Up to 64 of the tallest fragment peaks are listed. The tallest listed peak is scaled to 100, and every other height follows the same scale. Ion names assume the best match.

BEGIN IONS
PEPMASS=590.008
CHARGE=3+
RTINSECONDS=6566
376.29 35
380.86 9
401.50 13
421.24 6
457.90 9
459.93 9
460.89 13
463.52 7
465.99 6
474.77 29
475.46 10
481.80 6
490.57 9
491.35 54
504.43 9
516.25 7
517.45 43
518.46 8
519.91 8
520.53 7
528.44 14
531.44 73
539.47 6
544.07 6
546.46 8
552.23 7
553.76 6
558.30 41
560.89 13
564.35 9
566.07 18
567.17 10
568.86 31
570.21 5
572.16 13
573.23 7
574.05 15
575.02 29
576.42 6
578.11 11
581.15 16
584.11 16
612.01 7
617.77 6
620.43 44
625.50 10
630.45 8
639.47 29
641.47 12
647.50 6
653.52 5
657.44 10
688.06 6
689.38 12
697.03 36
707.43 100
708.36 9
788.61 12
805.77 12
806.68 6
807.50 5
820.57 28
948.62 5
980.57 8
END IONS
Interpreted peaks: 376.29 is y1+ +K[+229.1629], 491.35 is y2+ +D, 620.43 is y3+ +E, 707.43 is y4+ +S, 820.57 is y5+ +L, 980.57 is y6+ +C[+57.0215], 564.35 is y7++ +F, 528.44 is b3+ +K[+229.1629]AV, 641.47 is b4+ +L, 788.61 is b5+ +F, 948.62 is b6+ +C[+57.0215], 474.77 is b6++, 531.44 is b7++ +L, 575.02 is b8++ +S, 639.47 is b9++ +E, 697.03 is b10++ +D, 689.38 is y4-H2O+, 481.80 is y6-H2O++, 566.07 is b8-H2O++, 630.45 is b9-H2O++, 584.11 is precursor-H2O+++, 708.36 is y4+ isotope
Likeliest peptide: K[+229.1629]AVLFC[+57.0215]LSEDK[+229.1629]
Confidence in the match: fair
Alternative assignments: [+229.1629]-KAVLFC[+57.0215]LSEDK[+229.1629] [speculative]
Localization is not certain.
Taxon: Homo sapiens

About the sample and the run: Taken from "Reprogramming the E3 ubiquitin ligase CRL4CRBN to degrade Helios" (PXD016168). Taxonomy: Homo sapiens. Experimental condition: run type: fraction series; strain: Jurkat; material: cells; health: T-cell acute lymphoblastic leukemia cell line; time: 4 hours; tmt channels: vehicle (DMSO) x3, ALV1 1 µM, ALV2 1 µM; fraction: 20. Protease used: trypsin. The instrument in this experiment was Orbitrap Fusion Lumos; ions were fragmented by CID. MS2 resolution: low (0.5 m/z tolerance).